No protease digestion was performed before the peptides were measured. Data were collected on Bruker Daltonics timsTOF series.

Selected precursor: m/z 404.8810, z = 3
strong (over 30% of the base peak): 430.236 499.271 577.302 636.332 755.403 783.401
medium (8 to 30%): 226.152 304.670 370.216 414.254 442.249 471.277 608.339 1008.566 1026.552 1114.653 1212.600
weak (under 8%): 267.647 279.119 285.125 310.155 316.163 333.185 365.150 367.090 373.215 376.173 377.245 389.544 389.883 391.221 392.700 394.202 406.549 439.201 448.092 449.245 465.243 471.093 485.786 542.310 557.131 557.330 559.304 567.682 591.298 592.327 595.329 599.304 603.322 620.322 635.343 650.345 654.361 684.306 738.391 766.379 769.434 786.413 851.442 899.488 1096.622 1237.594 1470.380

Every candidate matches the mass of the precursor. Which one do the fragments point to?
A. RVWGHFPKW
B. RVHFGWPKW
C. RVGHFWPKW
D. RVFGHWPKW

Chosen: A (RVWGHFPKW). Ion matches (b and y): 8 for A, 4 for B, 4 for C and 4 for D.

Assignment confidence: 0.99
Fragment assignments: 636.332 (b5), 499.271 (b4), 755.403 (a6), 783.401 (b6), 430.236 (y3), 577.302 (y4), 608.339 (a5), 471.277 (a4), 442.249 (b3), 1008.566 (b8), 414.254 (a3), 226.152 (internal PK), 333.185 (y2), 316.163 (y2-NH3), 373.215 (internal FPK), 766.379 (b6-NH3), 439.201 (internal GHFP), 310.155 (b5-NH3++)